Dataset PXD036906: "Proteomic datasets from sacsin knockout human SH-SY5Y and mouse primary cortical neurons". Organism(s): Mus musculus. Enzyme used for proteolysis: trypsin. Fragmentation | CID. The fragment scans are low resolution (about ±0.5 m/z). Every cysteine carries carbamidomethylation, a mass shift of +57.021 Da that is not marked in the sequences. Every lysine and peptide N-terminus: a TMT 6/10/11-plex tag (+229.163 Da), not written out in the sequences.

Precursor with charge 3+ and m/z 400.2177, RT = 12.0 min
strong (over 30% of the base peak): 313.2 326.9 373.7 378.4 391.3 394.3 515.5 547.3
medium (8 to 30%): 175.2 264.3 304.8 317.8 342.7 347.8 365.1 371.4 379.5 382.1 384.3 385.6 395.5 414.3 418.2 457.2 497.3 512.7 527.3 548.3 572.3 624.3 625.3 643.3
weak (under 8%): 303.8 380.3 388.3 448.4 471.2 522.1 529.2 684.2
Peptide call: ALTHENER (firm)
Mods: only the fixed ones | Chemical formula: C47[13C]4H84N15[15N]O17 | Precursor error: +0.7 ppm | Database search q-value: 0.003 | Neutral mass: 1197.631 Da
Peak identities:
* 175.2 = y1
* 418.2 = y3
* 547.3 = y4
* 684.2 = y5
* 342.7 = y5^2
* 414.3 = b2
* 515.5 = b3
* 326.9 = b4^2
* 391.3 = b5^2
* 448.4 = b6^2
* 512.7 = b7^2
* 529.2 = y4-H2O
* 497.3 = b3-H2O
* 317.8 = b4-H2O^2
* 394.3 = precursor-H2O^3
* 548.3 = y4 isotope